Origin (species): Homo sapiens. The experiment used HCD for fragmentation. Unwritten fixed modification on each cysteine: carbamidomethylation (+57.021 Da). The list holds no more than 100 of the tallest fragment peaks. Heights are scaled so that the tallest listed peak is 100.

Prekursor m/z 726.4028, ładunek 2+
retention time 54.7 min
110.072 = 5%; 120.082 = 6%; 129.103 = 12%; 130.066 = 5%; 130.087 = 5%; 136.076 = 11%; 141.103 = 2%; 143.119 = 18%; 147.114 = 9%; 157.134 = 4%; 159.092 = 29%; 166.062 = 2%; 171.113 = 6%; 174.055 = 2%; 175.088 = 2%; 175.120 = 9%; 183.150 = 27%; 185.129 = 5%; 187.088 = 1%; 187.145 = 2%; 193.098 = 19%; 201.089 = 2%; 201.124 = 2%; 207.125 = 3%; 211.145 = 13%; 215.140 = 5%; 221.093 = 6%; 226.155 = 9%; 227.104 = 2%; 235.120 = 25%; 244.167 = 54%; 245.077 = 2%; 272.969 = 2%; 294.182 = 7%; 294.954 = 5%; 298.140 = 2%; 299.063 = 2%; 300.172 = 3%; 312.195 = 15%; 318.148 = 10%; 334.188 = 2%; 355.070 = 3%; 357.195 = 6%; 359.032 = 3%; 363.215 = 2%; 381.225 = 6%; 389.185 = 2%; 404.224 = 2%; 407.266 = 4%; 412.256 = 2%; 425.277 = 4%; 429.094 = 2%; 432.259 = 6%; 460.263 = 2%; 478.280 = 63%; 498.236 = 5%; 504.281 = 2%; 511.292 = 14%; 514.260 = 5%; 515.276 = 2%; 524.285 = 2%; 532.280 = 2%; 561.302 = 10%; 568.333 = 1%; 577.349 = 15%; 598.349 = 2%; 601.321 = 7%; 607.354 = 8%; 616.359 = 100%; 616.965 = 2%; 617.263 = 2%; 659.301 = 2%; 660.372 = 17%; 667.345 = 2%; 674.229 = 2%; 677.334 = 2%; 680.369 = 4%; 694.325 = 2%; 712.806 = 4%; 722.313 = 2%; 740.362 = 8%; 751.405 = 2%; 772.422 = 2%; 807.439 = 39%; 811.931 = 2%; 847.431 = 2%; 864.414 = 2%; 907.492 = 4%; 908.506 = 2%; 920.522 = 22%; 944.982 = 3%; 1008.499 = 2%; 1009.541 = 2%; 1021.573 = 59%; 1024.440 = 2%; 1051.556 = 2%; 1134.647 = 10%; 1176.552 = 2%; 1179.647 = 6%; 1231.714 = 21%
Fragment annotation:
mz,ion
175.12,y1 +R
432.26,y3 +KE
561.30,y4 +E
660.37,y5 +V
807.44,y6 +F
404.22,y6^2
920.52,y7 +L
1021.57,y8 +T
511.29,y8^2
1134.65,y9 +I
1231.71,y10 +P
616.36,y10^2
221.09,b2 +GY
318.15,b3 +P
532.28,b5 +IT
607.35,y10-H2O^2
193.10,a2
504.28,a5
183.15,int PI-CO
187.15,int IT-CO
211.15,int PI
215.14,int IT
294.18,int PIT-H2O
312.20,int PIT
425.28,int PITL
120.08,immonium F
136.08,immonium Y
Call: GYPITLFVEKER, 99%
PTMs: none | Elemental formula: C68H106N16O19 | Precursor mass error: +6.2 ppm | Protein match: Heat shock protein HSP 90-alpha (HSP90AA1, P07900) | Residues: 215-226 | Organism: Homo sapiens | Neutral mass: 1450.791 Da | Residues the ladder does not order: G1-Y2, K10-E11